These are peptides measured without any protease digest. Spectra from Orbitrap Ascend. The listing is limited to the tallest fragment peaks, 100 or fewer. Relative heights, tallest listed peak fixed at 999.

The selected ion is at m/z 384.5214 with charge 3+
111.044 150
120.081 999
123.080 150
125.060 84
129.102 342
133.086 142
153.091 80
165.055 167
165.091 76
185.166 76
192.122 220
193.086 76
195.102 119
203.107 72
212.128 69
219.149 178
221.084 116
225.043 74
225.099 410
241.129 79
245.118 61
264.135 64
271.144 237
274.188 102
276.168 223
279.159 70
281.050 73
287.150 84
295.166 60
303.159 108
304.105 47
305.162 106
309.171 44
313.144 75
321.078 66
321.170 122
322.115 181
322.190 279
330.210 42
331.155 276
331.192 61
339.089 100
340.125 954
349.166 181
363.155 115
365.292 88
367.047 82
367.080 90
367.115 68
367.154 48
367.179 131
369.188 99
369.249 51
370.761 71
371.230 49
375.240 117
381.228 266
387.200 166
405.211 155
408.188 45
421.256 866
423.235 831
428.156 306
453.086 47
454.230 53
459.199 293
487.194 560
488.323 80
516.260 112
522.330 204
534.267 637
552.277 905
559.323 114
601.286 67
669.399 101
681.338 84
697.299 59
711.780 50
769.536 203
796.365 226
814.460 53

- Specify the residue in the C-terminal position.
  Phenylalanine, symbol F.

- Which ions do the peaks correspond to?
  [(120.081, "F immonium"), (225.099, "b2"), (305.162, "y2-NH3"), (322.115, "b3-H2O"), (322.190, "y2"), (340.125, "b3"), (369.188, "ETR-H2O internal"), (387.200, "ETR internal"), (423.235, "y3"), (459.199, "a4"), (487.194, "b4"), (534.267, "y4-H2O"), (552.277, "y4")]

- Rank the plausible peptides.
  #1 SHDFLETRF | confident, 99%

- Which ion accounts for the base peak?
  m/z 120.081 is identified as F immonium, representing the immonium ion of phenylalanine.